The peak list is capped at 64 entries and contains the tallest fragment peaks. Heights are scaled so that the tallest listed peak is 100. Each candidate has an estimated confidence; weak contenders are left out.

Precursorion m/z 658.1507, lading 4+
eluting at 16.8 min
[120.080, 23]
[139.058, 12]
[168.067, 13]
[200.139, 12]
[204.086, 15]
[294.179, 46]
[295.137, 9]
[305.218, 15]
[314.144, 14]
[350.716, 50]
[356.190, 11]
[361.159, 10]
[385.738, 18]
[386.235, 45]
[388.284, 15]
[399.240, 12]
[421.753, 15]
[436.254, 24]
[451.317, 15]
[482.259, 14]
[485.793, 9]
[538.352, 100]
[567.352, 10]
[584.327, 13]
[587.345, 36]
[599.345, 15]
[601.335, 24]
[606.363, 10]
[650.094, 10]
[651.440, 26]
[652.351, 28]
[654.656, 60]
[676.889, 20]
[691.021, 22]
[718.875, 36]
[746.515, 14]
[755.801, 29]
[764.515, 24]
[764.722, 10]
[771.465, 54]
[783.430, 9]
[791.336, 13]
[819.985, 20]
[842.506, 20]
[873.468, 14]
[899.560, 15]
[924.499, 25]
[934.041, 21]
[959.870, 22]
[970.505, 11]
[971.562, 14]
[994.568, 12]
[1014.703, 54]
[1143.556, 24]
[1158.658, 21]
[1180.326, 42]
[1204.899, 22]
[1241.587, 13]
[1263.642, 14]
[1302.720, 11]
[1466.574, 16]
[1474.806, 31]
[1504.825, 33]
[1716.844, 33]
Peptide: [+304.2071]-GPQLAAQNLGISLANLLLSK[+304.2071], 0.90
Modified residues: a TMTpro tag on the N-terminus and a TMTpro tag on K20
Chemical formula: C106[13C]14H207N27[15N]4O33
Monoisotopic mass: 2628.5824 Da
Backbone bonds with an ion: 7 of 19
Observed mass: 2628.574 Da
Order not fixed by the main ion series: G1-Q3, L4-A5, Q7-L16
Fragment annotation: y1 (451.317), y2 (538.352), b3 (587.345), y3 (651.440), y4-H2O (746.515), y4 (764.515), b5 (771.465), b6 (842.506)

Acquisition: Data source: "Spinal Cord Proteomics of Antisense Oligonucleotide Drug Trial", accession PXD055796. organism=Homo sapiens. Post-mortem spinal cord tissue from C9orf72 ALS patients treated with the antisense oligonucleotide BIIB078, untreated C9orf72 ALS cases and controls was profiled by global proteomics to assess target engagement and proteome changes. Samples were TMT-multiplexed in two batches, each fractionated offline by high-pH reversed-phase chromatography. Sample conditions: run type: fraction series; material: spinal cord tissue; extract: high-pH reversed-phase peptide fraction; fraction: 62. The peptides come from proteins digested with trypsin. Peptides were fragmented with HCD and the spectra were recorded on Orbitrap Astral.